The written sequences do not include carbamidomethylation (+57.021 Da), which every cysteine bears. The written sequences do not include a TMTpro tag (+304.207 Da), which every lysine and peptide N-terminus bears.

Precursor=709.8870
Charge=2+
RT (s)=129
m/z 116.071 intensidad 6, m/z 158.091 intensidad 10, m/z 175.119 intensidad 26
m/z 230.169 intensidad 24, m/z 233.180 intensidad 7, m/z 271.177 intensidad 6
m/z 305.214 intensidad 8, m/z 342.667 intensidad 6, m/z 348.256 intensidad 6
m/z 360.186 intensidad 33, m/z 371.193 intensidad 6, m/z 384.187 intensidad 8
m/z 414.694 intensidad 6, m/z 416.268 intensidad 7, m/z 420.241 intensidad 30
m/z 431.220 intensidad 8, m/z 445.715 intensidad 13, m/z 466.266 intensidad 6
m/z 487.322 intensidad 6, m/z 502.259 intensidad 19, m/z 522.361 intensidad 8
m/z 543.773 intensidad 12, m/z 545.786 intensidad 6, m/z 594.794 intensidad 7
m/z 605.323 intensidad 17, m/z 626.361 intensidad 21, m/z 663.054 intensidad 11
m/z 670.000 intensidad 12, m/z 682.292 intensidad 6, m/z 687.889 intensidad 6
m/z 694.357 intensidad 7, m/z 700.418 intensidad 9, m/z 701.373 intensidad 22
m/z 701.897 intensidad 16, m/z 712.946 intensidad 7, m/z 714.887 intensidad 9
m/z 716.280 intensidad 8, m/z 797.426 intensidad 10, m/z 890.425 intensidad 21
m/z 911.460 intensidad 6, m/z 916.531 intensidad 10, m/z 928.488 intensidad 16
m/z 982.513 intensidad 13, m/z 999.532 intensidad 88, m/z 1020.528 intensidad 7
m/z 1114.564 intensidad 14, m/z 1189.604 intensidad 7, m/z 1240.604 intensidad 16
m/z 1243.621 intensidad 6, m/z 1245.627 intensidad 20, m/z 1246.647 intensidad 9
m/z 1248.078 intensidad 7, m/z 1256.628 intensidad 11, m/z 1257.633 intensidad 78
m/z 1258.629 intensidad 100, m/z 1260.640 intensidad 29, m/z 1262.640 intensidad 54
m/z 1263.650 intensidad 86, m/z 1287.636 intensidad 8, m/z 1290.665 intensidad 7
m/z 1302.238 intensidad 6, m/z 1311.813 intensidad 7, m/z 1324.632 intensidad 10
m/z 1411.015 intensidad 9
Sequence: DANNGNLQLR - 99%
Modifications: only the fixed ones | Molecular formula: C52[13C]7H100N18[15N]2O20 | Share of listed intensity explained: 30% | Backbone bonds with an ion: 7 of 9 | Protein: Lupus La protein (SSB, P05455) | Organism: Homo sapiens | Measured neutral mass: 1417.759 Da
Assigned peaks: {"158.091": "y1-NH3", "175.119": "y1", "271.177": "y2-NH3", "305.214": "intact tag", "416.268": "y3", "420.241": "b1", "605.323": "b3", "626.361": "y5-NH3", "700.418": "y6", "701.373": "p-NH3^2", "797.426": "y7-NH3", "890.425": "b6", "911.460": "y8-NH3", "928.488": "y8", "982.513": "y9-NH3", "999.532": "y9", "1114.564": "b8-NH3"}

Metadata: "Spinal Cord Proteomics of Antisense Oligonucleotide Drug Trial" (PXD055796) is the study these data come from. The sample was prepared from Homo sapiens. Sample conditions: run type: fraction series; material: spinal cord tissue; extract: high-pH reversed-phase peptide fraction; fraction: 57. Proteins were subjected to digestion with trypsin. Spectra from Orbitrap Astral, fragmentation method HCD.